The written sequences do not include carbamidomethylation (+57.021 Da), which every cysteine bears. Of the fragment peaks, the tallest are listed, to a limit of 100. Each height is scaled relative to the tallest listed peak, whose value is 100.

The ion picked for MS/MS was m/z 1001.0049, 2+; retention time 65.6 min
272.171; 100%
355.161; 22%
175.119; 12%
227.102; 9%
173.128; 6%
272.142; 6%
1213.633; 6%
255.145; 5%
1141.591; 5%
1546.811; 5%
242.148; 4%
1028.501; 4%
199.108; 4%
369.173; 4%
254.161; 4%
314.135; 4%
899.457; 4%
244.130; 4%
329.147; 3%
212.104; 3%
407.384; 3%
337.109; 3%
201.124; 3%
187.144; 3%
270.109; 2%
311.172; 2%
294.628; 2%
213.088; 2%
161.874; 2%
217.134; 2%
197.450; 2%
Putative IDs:
1) YSPEQLAALEAGEAAIDPR (high)
Modified residues: none; Calculated mass: 1999.9851 Da; Backbone bonds with an ion: 5 of 18; Source protein: Small ribosomal subunit protein uS5m (MMYC01_200946, A0A175WEG1); Location: 94-112; Residues whose order the peaks leave open: Y1-A8, A11-D17
Interpreted peaks: 175.119 -> y1, 199.108 -> int(PE-CO), 213.088 -> int(DP), 227.102 -> int(PE), 242.148 -> int(QL), 254.161 -> y2-H2O, 255.145 -> y2-NH3, 272.171 -> y2, 314.135 -> int(SPE), 329.147 -> int(AGEA), 355.161 -> int(PEQ), 899.457 -> y9, 1028.501 -> y10, 1141.591 -> y11

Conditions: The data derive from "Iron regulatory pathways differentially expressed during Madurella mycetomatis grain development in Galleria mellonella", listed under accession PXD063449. The sample analysed here came from Madurella mycetomatis. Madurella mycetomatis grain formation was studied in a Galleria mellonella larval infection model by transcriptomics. Sample details: strain: MM55; material: mycelia; treatment: iron limitation; time: 7 days; medium: iron-deplete yeast nitrogen base with glucose and glutamine, pH 6.5; extract: SDS lysate, FASP tryptic digest. Proteins were proteolysed with trypsin. The spectra come from Q Exactive, and fragmentation was by HCD.